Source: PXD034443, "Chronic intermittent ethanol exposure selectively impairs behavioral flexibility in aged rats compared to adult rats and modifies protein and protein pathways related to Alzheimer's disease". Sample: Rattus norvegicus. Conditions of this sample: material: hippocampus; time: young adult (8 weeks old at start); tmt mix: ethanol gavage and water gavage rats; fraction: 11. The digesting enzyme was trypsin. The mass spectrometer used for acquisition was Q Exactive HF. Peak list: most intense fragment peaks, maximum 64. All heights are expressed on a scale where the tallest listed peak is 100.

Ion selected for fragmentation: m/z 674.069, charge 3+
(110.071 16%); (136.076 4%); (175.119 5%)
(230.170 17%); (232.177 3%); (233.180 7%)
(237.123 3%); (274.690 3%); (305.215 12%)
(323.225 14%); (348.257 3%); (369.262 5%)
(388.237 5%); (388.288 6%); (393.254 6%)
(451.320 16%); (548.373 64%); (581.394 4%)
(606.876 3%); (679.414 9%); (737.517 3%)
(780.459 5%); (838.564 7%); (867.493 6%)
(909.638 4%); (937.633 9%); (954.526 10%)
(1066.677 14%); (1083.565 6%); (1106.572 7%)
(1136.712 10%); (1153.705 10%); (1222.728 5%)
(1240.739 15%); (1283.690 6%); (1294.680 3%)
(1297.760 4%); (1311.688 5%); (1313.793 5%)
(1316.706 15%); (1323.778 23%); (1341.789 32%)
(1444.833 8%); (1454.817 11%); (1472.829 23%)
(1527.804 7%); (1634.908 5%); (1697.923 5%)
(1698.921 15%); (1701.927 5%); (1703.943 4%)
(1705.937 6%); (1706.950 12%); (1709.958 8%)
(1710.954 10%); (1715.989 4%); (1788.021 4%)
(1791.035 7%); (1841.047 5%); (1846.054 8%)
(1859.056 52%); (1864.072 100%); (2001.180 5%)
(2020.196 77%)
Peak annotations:
451.320: y1
548.373: y2
274.690: y2^2
679.414: y3
780.459: y4
867.493: y5
954.526: y6
1083.565: y7
1283.690: y9
737.517: b1
369.262: b1^2
838.564: b2
937.633: b3
1066.677: b4
1153.705: b5
1240.739: b6
1341.789: b7
1472.829: b8
1222.728: b6-H2O
1323.778: b7-H2O
1454.817: b8-H2O
909.638: a3
1313.793: a7
1444.833: a8
2020.196: p
305.215: tag ion
Possible sequences: {"[TMTpro]-K[TMTpro]TVESSTMPK[TMTpro]": "99%"}
PTMs: a TMTpro tag on the N-terminus, a TMTpro tag on K1 and a TMTpro tag on K10
Formula: C70[13C]21H157N15[15N]6O26S
Theoretical neutral mass: 2019.1856 Da
Intensity explained: 49%
Bonds covered: 9 of 9
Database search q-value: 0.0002
Protein: Peroxisomal membrane protein PEX13 (Pex13, D4A2Y9)
Protein positions: 341-350
Protein's organism: Rattus norvegicus
Measured neutral mass: 2019.185 Da